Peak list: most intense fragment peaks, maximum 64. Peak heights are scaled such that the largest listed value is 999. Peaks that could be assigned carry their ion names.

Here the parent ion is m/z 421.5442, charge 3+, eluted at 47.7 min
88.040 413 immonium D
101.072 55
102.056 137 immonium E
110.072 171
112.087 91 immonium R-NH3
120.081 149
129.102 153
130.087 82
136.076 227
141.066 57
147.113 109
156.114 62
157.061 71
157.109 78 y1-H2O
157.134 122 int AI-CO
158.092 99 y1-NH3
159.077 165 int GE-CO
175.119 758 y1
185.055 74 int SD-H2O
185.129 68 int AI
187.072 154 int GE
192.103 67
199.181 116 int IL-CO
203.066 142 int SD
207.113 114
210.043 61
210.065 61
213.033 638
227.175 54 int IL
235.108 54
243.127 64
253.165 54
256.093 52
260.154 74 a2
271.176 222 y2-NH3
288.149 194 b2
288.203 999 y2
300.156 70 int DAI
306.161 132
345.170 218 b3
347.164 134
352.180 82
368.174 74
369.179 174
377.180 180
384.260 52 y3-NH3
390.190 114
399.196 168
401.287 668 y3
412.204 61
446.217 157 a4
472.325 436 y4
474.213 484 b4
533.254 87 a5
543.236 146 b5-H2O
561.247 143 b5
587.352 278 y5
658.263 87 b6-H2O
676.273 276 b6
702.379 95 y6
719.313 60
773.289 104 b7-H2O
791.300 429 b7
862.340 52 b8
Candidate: RMGESDDAILR
Est. probability: 0.99
Modified residues: none; Monoisotopic mass: 1261.6085 Da; Precursor mass error: +1.8 ppm; Share of listed intensity explained: 69%; Bonds covered: 9 of 10; Neutral mass: 1261.611 Da; Stretches of unproven order: R1-M2

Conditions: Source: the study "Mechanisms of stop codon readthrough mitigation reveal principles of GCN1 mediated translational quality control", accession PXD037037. Organisms in this study: Caenorhabditis elegans and Homo sapiens. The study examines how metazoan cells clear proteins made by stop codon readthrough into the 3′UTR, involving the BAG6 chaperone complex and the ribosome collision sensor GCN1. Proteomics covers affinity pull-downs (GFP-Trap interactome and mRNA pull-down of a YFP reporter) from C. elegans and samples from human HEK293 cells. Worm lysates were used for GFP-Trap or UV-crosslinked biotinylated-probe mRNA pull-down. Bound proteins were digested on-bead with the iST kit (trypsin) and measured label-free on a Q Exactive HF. The protease here was trypsin. Spectra were recorded on Q Exactive HF using HCD fragmentation.